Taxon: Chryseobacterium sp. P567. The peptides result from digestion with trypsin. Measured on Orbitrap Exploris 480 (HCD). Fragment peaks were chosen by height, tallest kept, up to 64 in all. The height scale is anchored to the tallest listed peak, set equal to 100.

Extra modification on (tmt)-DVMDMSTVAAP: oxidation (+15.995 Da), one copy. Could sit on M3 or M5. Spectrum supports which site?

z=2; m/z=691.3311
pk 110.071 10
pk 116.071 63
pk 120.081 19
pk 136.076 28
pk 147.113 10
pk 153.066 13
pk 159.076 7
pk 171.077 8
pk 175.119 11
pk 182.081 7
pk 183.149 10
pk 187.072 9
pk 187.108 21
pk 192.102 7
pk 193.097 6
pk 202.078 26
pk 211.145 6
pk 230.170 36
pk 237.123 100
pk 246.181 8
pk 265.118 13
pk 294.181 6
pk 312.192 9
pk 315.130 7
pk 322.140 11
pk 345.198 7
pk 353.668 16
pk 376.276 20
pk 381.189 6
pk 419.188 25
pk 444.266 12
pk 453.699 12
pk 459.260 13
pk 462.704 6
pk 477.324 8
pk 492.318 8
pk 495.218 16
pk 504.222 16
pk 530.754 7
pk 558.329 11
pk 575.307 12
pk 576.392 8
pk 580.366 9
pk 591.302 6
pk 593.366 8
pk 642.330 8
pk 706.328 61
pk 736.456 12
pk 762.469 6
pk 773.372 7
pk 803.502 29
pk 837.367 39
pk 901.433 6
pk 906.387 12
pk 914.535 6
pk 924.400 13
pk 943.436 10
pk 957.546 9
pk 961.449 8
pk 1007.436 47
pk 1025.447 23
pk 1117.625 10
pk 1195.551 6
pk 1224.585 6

The site turns out to be M3: (tmt)-DVM(ox)DMSTVAAP. Ion evidence (b3 at 591.302 and b4 at 706.328) fits M3, not M5.

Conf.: confident
Marked peaks: 116.071 (y1); 187.108 (y2); 230.170 (intact tag); 345.198 (b1); 444.266 (b2); 591.302 (b3); 642.330 (b4-CH4SO); 706.328 (b4); 773.372 (b5-CH4SO); 837.367 (b5); 906.387 (b6-H2O); 924.400 (b6); 961.449 (b7-CH4SO); 1007.436 (b7-H2O); 1025.447 (b7); 1195.551 (b9)